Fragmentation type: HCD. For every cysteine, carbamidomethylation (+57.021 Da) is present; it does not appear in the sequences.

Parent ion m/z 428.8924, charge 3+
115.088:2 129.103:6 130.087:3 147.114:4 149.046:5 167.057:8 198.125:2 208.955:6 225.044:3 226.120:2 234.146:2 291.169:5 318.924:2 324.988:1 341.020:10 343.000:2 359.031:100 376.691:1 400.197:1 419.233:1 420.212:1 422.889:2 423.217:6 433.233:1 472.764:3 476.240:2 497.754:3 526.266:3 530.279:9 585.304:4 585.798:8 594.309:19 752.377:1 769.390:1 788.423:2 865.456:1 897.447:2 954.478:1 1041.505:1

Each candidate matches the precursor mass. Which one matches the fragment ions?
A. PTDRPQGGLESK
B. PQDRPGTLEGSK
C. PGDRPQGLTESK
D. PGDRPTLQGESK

B (PQDRPGTLEGSK). Matches (b and y ions) = 6 for A, 15 for B, 4 for C and 7 for D.

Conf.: confident
Matched peaks:
- y1-H2O, 129.103
- y1-NH3, 130.087
- y1, 147.114
- a2, 198.125
- b2, 226.120
- y2, 234.146
- y3, 291.169
- b7^2+, 376.691
- int(QDR), 400.197
- y4, 420.212
- precursor-H2O^3+, 422.889
- precursor-NH3^3+, 423.217
- b8^2+, 433.233
- y9^2+, 472.764
- b9^2+, 497.754
- b10^2+, 526.266
- y10^2+, 530.279
- y11-H2O^2+, 585.304
- y11-NH3^2+, 585.798
- b5, 594.309
- b7, 752.377
- y8, 788.423
- b8, 865.456